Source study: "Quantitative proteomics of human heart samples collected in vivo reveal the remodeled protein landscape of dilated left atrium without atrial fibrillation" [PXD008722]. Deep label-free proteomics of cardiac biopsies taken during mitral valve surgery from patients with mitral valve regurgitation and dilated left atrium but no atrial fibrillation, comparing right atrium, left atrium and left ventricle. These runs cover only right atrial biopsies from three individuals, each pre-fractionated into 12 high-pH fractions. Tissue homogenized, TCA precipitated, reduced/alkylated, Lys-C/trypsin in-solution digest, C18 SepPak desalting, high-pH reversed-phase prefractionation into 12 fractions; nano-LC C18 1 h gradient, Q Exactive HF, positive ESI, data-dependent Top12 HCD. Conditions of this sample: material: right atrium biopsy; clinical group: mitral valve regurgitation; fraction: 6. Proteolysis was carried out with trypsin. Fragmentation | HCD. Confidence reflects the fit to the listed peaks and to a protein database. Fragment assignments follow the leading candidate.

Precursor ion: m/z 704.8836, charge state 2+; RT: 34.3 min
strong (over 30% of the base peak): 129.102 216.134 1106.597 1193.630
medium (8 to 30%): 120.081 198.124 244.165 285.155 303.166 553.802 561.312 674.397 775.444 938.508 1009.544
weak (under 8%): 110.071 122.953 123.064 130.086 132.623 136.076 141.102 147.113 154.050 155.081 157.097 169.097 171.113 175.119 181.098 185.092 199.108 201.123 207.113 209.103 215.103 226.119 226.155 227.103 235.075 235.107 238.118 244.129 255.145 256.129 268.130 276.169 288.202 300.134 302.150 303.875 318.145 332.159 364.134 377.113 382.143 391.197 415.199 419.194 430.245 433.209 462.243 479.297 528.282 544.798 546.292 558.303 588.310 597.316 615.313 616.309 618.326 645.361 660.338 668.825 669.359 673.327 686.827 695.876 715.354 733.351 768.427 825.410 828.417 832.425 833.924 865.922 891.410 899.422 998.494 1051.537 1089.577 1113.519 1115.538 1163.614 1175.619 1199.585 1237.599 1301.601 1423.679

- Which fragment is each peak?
  136.076 immonium Y, 141.102 int. PA-CO, 157.097 int. SP-CO, 169.097 int. PA, 175.119 y_1, 185.092 int. SP, 198.124 b_2-H2O, 199.108 b_2-NH3, 207.113 int. AY-CO, 216.134 b_2, 235.107 int. AY, 238.118 int. SPA-H2O, 256.129 int. SPA, 276.169 y_2, 285.155 b_3-H2O, 303.166 b_3, 332.159 int. PAY, 419.194 int. SPAY, 433.209 int. PAYT, 462.243 y_3, 544.798 y_9-H2O++, 546.292 int. PAYTL, 553.802 y_9++, 561.312 y_4, 588.310 y_10-H2O++, 597.316 y_10++, 616.309 b_6-H2O, 645.361 int. PAYTLV, 674.397 y_5, 695.876 p-H2O++, 775.444 y_6, 938.508 y_7, 1009.544 y_8, 1089.577 y_9-NH3, 1106.597 y_9, 1175.619 y_10-H2O, 1193.630 y_10

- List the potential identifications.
  1. SKSPAYTLVWTR - very strong

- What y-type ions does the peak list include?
  y1, y2, y3, y4, y5, y6, y7, y8, y9 and y10.

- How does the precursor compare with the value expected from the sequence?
  We calculate m/z 704.8828, so the error is +1.1 ppm.

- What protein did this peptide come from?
  Basement membrane-specific heparan sulfate proteoglycan core protein (HSPG2, P98160), residues 1797 to 1808.